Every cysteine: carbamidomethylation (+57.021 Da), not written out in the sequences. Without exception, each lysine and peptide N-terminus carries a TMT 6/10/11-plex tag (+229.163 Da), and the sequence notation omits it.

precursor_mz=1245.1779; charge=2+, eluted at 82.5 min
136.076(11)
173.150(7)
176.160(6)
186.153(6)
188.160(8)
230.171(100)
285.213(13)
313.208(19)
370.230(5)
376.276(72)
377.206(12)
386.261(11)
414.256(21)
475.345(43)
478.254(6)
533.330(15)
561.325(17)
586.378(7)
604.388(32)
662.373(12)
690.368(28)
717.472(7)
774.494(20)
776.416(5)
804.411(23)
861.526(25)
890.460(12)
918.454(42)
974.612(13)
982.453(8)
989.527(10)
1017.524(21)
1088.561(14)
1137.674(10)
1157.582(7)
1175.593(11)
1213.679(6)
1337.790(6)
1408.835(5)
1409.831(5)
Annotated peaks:
376.276 → y1+ +K
475.345 → y2+ +V
604.388 → y3+ +E
717.472 → y4+ +I
774.494 → y5+ +G
861.526 → y6+ +S
974.612 → y7+ +L
1137.674 → y8+ +Y
1337.790 → y10+ +SL
1408.835 → y11+ +A
377.206 → b1+ +M[Oxidation]
478.254 → b2+ +T
982.453 → b6+
586.378 → y3-H2O+
414.256 → b2-CH4SO+
561.325 → b3-CH4SO+
690.368 → b4-CH4SO+
804.411 → b5-CH4SO+
918.454 → b6-CH4SO+
1017.524 → b7-CH4SO+
1088.561 → b8-CH4SO+
1175.593 → b9-CH4SO+
136.076 → Y immonium
230.171 → cleaved tag
1409.831 → y11+ isotope
Possible sequences: {"M[Oxidation]TFENNVASLYLSGIEVK": "secure, 99%"}
PTMs: oxidation on M1
Calculated monoisotopic mass: 2488.3289 Da
Explained intensity: 80%
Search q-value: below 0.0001
Protein: Titin (Ttn, A2ASS6)
Position in protein: 5422-5439
Organism: Mus musculus
Observed mass: 2488.341 Da
Order not fixed by the main ion series: F3-N6, S9-L10

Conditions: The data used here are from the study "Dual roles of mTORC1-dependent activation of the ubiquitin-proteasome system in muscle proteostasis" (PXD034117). The biological material was derived from Mus musculus. Proteins were digested with trypsin. Acquisition was done on Q Exactive HF.